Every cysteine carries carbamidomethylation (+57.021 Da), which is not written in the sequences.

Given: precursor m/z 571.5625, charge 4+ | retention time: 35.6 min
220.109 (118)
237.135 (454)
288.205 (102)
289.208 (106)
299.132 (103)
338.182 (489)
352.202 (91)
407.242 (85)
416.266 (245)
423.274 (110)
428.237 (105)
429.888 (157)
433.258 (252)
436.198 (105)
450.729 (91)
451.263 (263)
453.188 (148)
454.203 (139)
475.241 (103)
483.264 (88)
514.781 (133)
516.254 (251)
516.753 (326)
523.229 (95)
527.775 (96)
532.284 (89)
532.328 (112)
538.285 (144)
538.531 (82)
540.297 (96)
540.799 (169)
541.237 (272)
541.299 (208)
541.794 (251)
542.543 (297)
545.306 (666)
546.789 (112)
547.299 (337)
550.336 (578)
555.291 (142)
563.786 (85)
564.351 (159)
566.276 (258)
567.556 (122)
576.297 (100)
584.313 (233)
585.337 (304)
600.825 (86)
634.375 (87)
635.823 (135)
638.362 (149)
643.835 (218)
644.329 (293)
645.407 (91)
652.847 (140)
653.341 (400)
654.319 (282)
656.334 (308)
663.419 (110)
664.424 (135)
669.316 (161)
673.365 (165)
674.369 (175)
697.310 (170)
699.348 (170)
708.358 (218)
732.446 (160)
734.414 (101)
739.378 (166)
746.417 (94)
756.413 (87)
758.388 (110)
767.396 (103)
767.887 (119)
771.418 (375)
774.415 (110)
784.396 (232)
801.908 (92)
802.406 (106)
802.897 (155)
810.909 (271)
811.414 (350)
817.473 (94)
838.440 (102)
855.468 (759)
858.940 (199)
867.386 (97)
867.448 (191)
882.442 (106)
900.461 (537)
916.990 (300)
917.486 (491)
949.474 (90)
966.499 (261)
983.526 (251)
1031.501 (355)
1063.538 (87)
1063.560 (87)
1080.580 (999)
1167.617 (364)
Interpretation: VHTIVISTQHSPQVT(-18.01)QEQLR
Estimated confidence: good, 90%
Mods: dehydration on T15; Molecular formula: C99H163N31O31; Monoisotopic mass: 2282.2131 Da; Error: +3.4 ppm; Explained intensity: 55%; Precursor neutral mass: 2282.221 Da
Fragment annotation: 288.205 = y(2) | 416.266 = y(3) | 545.306 = y(4) | 673.365 = y(5) | 756.413 = y(6) | 855.468 = y(7) | 428.237 = y(7) 2+ | 983.526 = y(8) | 1080.580 = y(9) | 540.799 = y(9) 2+ | 1167.617 = y(10) | 584.313 = y(10) 2+ | 652.847 = y(11) 2+ | 767.396 = y(13) 2+ | 810.909 = y(14) 2+ | 867.448 = y(15) 2+ | 916.990 = y(16) 2+ | 237.135 = b(2) | 338.182 = b(3) | 451.263 = b(4) | 550.336 = b(5) | 663.419 = b(6) | 656.334 = y(5)-NH3 | 739.378 = y(6)-NH3 | 838.440 = y(7)-NH3 | 966.499 = y(8)-NH3 | 483.264 = y(8)-H2O 2+ | 1063.560 = y(9)-NH3 | 532.284 = y(9)-NH3 2+ | 643.835 = y(11)-H2O 2+ | 644.329 = y(11)-NH3 2+ | 708.358 = y(12)-NH3 2+ | 758.388 = y(13)-H2O 2+ | 801.908 = y(14)-H2O 2+ | 802.406 = y(14)-NH3 2+ | 858.940 = y(15)-NH3 2+ | 433.258 = b(4)-H2O | 532.328 = b(5)-H2O | 645.407 = b(6)-H2O | 732.446 = b(7)-H2O | 423.274 = a(4) | 454.203 = STQH internal | 541.299 = y(9) 2+ M+1 | 811.414 = y(14) 2+ M+1 | 917.486 = y(16) 2+ M+1

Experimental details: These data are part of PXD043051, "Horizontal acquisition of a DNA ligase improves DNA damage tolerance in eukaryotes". Derived from Adineta vaga. Sample details: material: whole animal soluble protein extract. The protease here was trypsin. Instrument of acquisition: timsTOF Pro.